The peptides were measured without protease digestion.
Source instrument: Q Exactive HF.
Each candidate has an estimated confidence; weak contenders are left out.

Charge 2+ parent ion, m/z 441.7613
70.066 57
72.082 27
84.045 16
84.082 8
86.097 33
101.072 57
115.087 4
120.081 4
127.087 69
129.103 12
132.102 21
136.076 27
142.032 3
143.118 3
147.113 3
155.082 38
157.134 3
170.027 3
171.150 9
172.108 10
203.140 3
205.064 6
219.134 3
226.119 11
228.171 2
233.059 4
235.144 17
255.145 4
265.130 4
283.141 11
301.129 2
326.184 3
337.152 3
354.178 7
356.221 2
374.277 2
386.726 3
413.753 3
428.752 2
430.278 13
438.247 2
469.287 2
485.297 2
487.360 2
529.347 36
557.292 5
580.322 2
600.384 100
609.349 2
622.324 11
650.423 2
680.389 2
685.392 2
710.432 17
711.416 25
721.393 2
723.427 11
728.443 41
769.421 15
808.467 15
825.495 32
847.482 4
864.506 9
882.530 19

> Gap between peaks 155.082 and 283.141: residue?
The gap amounts to 128.059; the matching residue is glutamine (Q) at residue mass 128.059.

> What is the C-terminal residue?
L/I (leucine or isoleucine).

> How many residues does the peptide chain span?
Peptide length = 9 residues.

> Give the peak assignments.
  132.102 y1
  203.140 y2
  430.278 y4
  529.347 y5
  600.384 y6
  728.443 y7
  825.495 y8
  155.082 b2
  283.141 b3
  354.178 b4
  609.349 b6
  680.389 b7
  711.416 y7-17
  808.467 y8-17
  265.130 b3-18
  337.152 b4-17
  127.087 a2
  255.145 a3
  326.184 a4
  226.119 int PQ
  70.066 immonium P
  72.082 immonium V
  84.045 immonium Q-17
  86.097 immonium L/I
  101.072 immonium Q

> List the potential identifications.
GPQAVRAAL
Assignment confidence: 0.99

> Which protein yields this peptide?
DNA-directed RNA polymerase I subunit RPA1 (POLR1A, O95602), residues 823 to 831.

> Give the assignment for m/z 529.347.
The ion at m/z 529.347 is y5, corresponding to the last 5 residues (VRAAL), charge 1+.

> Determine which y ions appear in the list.
y1, y2, y4, y5, y6, y7 and y8.